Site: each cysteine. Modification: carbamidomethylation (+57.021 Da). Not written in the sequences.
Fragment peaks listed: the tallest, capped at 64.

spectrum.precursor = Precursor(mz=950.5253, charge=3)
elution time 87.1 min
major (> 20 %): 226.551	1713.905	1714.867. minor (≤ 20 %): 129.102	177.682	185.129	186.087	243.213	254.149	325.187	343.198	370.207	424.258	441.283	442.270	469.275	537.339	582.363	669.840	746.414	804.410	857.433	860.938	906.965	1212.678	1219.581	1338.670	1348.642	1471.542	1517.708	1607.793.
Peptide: LAGQVLISALAVPVGLQGEESVAEEGKGK (confidence 0.90)
Mods: none | Chemical formula: C125H213N33O42 | Monoisotopic mass: 2848.5546 Da | Precursor mass error: -0.2 ppm | Bond coverage: 7 of 28 | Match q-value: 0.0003 | Precursor neutral mass: 2848.554 Da | Residues whose order the peaks leave open: L1-A2, G3-Q4, I7-A11, P13-Q17, G18-K29
Peak annotations:
* 857.433 = y17++
* 1219.581 = y12+
* 906.965 = y18++
* 370.207 = b4+
* 185.129 = b2+
* 582.363 = b6+
* 469.275 = b5+
* 441.283 = a5+
* 129.102 = y1-H2O+

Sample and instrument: The sample was taken from Fomitopsis pinicola. The digest was prepared with trypsin. The data come from Orbitrap Exploris 480.